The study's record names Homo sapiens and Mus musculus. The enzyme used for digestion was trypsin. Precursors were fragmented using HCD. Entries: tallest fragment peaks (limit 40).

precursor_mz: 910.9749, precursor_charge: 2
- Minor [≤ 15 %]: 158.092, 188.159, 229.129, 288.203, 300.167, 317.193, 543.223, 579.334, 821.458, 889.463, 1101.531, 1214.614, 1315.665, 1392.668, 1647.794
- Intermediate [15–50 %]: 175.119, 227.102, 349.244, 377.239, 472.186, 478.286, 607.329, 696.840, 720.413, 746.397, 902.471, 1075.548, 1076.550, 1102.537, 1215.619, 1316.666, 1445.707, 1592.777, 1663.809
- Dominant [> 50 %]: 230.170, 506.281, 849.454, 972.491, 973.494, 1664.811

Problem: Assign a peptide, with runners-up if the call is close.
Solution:
* (+229.16)-FETLEPEMNALAAR - 99%

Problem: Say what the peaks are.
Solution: 158.09 [y1-NH3+], 175.12 [y1+], 227.10 [int(EP)], 229.13 [y2-NH3+], 230.17 [whole tag], 300.17 [y3-NH3+], 317.19 [y3+], 349.24 [a1+], 377.24 [b1+], 472.19 [int(PEMN)], 478.29 [a2+], 506.28 [b2+], 543.22 [int(PEMNA)], 579.33 [a3+], 607.33 [b3+], 720.41 [b4+], 746.40 [y7+], 821.46 [a5+], 849.45 [b5+], 972.49 [y9+], 973.49 [y9+ isotope], 1075.55 [b7+], 1101.53 [y10+], 1214.61 [y11+], 1315.67 [y12+]

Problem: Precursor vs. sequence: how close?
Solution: That is an error of +0.6 ppm, since the calculated m/z is 910.9743.

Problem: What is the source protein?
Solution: Spectrin beta chain (Sptbn2, Q68FG2, Mus musculus), residues 894 to 907.